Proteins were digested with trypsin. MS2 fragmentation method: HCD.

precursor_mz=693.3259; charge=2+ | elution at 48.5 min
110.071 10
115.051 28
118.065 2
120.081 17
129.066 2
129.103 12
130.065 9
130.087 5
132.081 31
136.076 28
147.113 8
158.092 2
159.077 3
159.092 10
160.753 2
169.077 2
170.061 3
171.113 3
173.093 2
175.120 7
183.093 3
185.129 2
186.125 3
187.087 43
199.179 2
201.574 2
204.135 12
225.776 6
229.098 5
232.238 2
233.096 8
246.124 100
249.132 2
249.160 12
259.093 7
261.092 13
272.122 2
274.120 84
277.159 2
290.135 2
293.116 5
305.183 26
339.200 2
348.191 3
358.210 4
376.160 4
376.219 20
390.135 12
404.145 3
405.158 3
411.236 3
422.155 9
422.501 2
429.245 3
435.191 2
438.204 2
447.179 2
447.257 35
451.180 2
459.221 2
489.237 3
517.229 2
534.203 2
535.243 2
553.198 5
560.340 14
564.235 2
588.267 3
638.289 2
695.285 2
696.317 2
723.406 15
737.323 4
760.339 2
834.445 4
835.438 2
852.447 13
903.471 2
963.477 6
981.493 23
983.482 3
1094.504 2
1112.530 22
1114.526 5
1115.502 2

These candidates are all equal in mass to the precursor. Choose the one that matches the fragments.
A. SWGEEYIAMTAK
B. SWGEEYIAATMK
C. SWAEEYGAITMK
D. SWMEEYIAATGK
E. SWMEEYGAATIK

The answer is D, SWMEEYIAATGK.

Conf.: 99%
Peak annotations:
| m/z | ion |
|---|---|
| 129.103 | y1-H2O |
| 130.087 | y1-NH3 |
| 136.076 | immonium Y |
| 147.113 | y1 |
| 159.077 | internal TG |
| 159.092 | immonium W |
| 173.093 | internal AT |
| 185.129 | internal IA |
| 186.125 | y2-H2O |
| 204.135 | y2 |
| 233.096 | internal ME-CO |
| 246.124 | a2 |
| 259.093 | internal EE |
| 261.092 | internal ME |
| 274.120 | b2 |
| 293.116 | internal EY |
| 305.183 | y3 |
| 348.191 | internal YIA |
| 358.210 | y4-H2O |
| 376.219 | y4 |
| 390.135 | internal MEE |
| 404.145 | internal EEY-H2O |
| 405.158 | b3 |
| 422.155 | internal EEY |
| 429.245 | y5-H2O |
| 447.257 | y5 |
| 534.203 | b4 |
| 535.243 | internal EEYI |
| 553.198 | internal MEEY |
| 560.340 | y6 |
| 723.406 | y7 |
| 834.445 | y8-H2O |
| 852.447 | y8 |
| 963.477 | y9-H2O |
| 981.493 | y9 |
| 1112.530 | y10 |